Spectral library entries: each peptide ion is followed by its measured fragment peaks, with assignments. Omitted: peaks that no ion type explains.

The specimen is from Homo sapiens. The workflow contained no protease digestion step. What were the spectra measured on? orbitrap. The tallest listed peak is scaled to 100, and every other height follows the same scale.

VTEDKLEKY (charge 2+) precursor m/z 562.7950
84.045, 6 immonium E-18
84.081, 26 immonium K-17
86.097, 13 immonium L/I
102.055, 8 immonium E
136.076, 46 immonium Y
173.128, 52 a(2)
182.081, 25 y(1)
183.113, 17 b(2)-18
201.123, 31 b(2)
203.102, 8 internal TE-28
231.096, 6 internal TE
244.128, 7 internal DK
310.176, 15 y(2)
312.155, 3 b(3)-18
346.124, 5 internal TED
355.161, 3 internal EDK-18
373.174, 3 internal EDK
398.211, 6 y(6)(2+)
453.730, 4 y(7)-18(2+)
474.218, 5 internal TEDK
486.254, 13 internal EDKL
499.320, 3 internal KLEK
504.745, 2 y(8)-17(2+)
552.298, 5 y(4)
668.359, 4 b(6)-18
680.396, 14 y(5)
686.372, 5 b(6)
795.425, 27 y(6)
815.408, 13 b(7)
906.448, 9 y(7)-18
924.468, 48 y(7)
1025.512, 100 y(8)
1124.583, 56 p
Reliability: confident

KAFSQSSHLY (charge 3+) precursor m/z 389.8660
84.045, 100 immonium Q-17
84.082, 99 immonium K-17
86.097, 48 immonium L/I
101.108, 7 a(1)
110.072, 54 immonium H
120.081, 47 immonium F
136.076, 65 immonium Y
182.082, 22 y(1)
182.130, 7 b(2)-18
183.113, 13 b(2)-17
200.140, 7 b(2)
294.119, 11 internal SSH-18
295.167, 4 y(2)
312.131, 36 internal SSH
319.213, 3 a(3)
329.198, 12 b(3)-18
330.184, 6 b(3)-17
338.184, 14 internal SHL
347.209, 20 b(3)
416.231, 19 b(4)-18
425.215, 14 internal SSHL
432.225, 7 y(3)
434.244, 15 b(4)
519.255, 12 y(4)
606.293, 15 y(5)
717.322, 7 y(6)-17
1167.588, 45 p
Reliability: confident

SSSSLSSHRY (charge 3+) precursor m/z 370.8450
86.097, 67 immonium L/I
110.072, 7 immonium H
136.076, 9 immonium Y
147.077, 71 a(2)
157.061, 11 b(2)-18
173.129, 26 internal SL-28
175.072, 37 b(2)
182.082, 2 y(1)
201.124, 11 internal SL
244.093, 12 b(3)-18
262.105, 2 b(3)
270.145, 9 internal SSL-18
288.157, 2 internal SSL
321.156, 1 y(2)-17
325.158, 3 y(5)(2+)
338.183, 6 y(2)
381.701, 2 y(6)(2+)
425.215, 3 y(7)(2+)
458.215, 2 y(3)-17
468.231, 2 internal SSHR
475.242, 18 y(3)
562.273, 37 y(4)
631.293, 4 y(5)-18
632.282, 4 y(5)-17
649.306, 100 y(5)
762.391, 24 y(6)
831.406, 1 y(7)-18
849.428, 9 y(7)
1110.519, 24 p
Reliability: confident